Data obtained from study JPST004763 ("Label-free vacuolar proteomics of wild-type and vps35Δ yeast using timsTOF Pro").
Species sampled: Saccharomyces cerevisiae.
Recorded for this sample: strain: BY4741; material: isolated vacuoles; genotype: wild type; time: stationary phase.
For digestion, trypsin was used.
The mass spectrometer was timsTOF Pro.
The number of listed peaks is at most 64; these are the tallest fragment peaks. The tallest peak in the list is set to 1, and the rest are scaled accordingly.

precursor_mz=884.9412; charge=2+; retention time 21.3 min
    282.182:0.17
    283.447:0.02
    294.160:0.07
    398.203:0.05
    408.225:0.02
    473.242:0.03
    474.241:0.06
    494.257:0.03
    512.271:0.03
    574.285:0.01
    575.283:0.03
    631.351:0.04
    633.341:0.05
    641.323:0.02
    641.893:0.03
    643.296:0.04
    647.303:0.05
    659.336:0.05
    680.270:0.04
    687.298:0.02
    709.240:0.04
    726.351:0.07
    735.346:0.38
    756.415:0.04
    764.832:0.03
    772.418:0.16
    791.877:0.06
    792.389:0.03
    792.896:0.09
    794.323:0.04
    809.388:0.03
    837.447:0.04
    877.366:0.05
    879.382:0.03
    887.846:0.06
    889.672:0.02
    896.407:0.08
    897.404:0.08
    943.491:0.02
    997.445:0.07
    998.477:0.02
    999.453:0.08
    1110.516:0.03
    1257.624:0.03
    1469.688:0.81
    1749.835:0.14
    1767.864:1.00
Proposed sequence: VSLPDFITSNASENFK - firm, 99%
Protein: 3-hydroxy-3-methylglutaryl-coenzyme A reductase 1 (HMG1, P12683)
Position in protein: 443-458
Taxon: Saccharomyces cerevisiae
Neutral mass: 1767.868 Da
Order not fixed by the main ion series: V1-S2, P4-D5, N10-E13, N14-K16
Explained peaks:
282.182: b3-H2O
408.225: y3
494.257: b5-H2O
512.271: b5
574.285: int PDFIT
641.323: b6-H2O
659.336: b6
726.351: y13-H2O²⁺
735.346: y13²⁺
772.418: b7
791.877: y14²⁺
809.388: y7
879.382: y8-NH3
896.407: y8
897.404: y8 M+1
997.445: y9
1257.624: y11
1469.688: y13